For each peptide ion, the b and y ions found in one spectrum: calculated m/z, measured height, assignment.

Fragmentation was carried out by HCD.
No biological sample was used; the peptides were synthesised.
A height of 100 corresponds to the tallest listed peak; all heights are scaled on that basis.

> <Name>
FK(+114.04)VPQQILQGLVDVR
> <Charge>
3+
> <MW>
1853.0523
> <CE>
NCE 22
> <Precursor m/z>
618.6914
#, mz, Intensity, ion
1, 175.119, 5, y1
2, 274.187, 12, y2
3, 357.700, 7, b5 2+
4, 389.214, 11, y3
5, 390.214, 12, b2
6, 393.727, 12, y7 2+
7, 421.730, 67, b6 2+
8, 450.269, 17, y8 2+
9, 478.272, 80, b7 2+
10, 488.283, 25, y4
11, 489.282, 32, b3
12, 506.811, 4, y9 2+
13, 534.814, 47, b8 2+
14, 570.840, 4, y10 2+
15, 598.843, 29, b9 2+
16, 601.367, 16, y5
17, 627.354, 20, b10 2+
18, 658.388, 100, y6
19, 683.396, 21, y12 2+
20, 683.896, 29, b11 2+
21, 714.393, 12, b5
22, 732.930, 10, y13 2+
23, 733.430, 12, b12 2+
24, 786.447, 96, y7
25, 790.943, 5, b13 2+
26, 842.452, 51, b6
27, 899.531, 72, y8
28, 955.536, 37, b7
29, 1012.615, 12, y9
30, 1068.620, 13, b8

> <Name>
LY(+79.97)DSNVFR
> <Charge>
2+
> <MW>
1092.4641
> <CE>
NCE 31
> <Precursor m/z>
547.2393
#, mz, Intensity, ion
1, 175.119, 21, y1
2, 322.187, 19, y2
3, 357.121, 36, b2
4, 421.256, 12, y3
5, 472.148, 14, b3
6, 535.299, 11, y4
7, 559.180, 2, b4
8, 622.331, 41, y5
9, 737.358, 100, y6
10, 980.387, 80, y7

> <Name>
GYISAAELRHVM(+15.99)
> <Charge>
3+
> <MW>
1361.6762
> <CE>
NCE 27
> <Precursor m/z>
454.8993
#, mz, Intensity, ion
1, 166.053, 7, y1
2, 221.092, 15, b2
3, 265.122, 5, y2
4, 334.176, 2, b3
5, 336.187, 2, y5 2+
6, 400.708, 2, y6 2+
7, 402.181, 2, y3
8, 436.226, 10, y7 2+
9, 471.745, 18, y8 2+
10, 515.261, 100, y9 2+
11, 558.282, 3, y4
12, 571.803, 72, y10 2+
13, 671.366, 6, y5
14, 800.408, 7, y6
15, 871.445, 7, y7
16, 942.483, 5, y8
17, 1029.515, 4, y9